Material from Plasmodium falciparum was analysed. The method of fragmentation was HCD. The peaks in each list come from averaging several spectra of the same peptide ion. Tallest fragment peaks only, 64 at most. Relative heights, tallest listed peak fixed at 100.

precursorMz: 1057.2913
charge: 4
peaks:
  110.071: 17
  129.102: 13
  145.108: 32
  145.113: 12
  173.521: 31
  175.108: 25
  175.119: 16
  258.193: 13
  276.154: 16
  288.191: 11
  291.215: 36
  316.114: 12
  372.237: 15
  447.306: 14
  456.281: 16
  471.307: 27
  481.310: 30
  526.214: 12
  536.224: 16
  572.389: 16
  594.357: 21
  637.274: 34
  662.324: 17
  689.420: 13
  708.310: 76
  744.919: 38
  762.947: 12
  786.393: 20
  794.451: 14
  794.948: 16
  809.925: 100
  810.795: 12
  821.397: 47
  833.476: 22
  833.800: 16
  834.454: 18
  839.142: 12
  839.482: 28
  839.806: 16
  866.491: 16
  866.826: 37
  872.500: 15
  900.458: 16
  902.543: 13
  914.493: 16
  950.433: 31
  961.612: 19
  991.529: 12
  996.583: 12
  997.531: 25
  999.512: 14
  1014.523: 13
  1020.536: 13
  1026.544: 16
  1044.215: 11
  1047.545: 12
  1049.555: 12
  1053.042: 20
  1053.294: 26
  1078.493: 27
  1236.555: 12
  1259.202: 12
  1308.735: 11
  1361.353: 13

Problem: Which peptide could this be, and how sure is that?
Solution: (+144.10)-LNVFAK(+144.10)PEATEVSPNK(+144.10)GTLSVMEDSAQEIATC(+57.02)NSR
Conf.: confident, 99%
Alternatives: none close

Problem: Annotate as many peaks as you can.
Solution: 708.310 = y6 | 821.397 = y7 | 744.919 = b11²⁺ | 637.274 = y5 | 145.108 = tag ion | 950.433 = y8 | 481.310 = b6²⁺ | 839.482 = b20³⁺ | 1078.493 = y9 | 471.307 = b3 | 1053.294 = precursor-NH3⁴⁺ isotope | 997.531 = b24³⁺ | 594.357 = b8²⁺ | 1053.042 = precursor-NH3⁴⁺ | 961.612 = b6 | 794.948 = b12²⁺ isotope | 839.806 = b20³⁺ isotope | 1026.544 = b25³⁺ | 175.119 = y1 | 536.224 = y4 | 872.500 = b21³⁺ | 372.237 = b2 | 794.451 = b12²⁺ | 689.420 = b5 | 258.193 = b1 | 1236.555 = y11

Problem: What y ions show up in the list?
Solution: y1, y4, y5, y6, y7, y8, y9 and y11.

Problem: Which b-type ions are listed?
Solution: b1, b2, b3, b5, b6, b8, b11, b12, b20, b21, b24 and b25.